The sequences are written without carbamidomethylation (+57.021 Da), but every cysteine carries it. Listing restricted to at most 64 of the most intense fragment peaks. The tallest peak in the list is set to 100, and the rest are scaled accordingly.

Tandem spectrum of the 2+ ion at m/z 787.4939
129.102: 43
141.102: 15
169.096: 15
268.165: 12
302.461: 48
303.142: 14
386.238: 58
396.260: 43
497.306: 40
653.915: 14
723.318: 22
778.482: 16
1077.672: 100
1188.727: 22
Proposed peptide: APVKTPAKPVAKPAAK (confidence 0.90)
PTMs: none
Molecular formula: C73H128N20O18
Calculated monoisotopic mass: 1572.9715 Da
Matched intensity: 77%
Bonds covered: 5 of 15
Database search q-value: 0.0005
Species: Nasonia vitripennis
Neutral mass: 1572.973 Da
Order taken from the database: A1-P2, P6-K12, P13-K16
Interpreted peaks:
386.238,y4
1077.672,y11
653.915,y13(2+)
169.096,b2
268.165,b3
396.260,b4
497.306,b5
129.102,y1-H2O
141.102,a2
778.482,precursor-H2O(2+)

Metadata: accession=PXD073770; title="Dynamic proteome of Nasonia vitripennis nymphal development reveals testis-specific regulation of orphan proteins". Organism: Nasonia vitripennis. The protein sample was treated with trypsin for digestion. Instrument of acquisition: Q Exactive HF.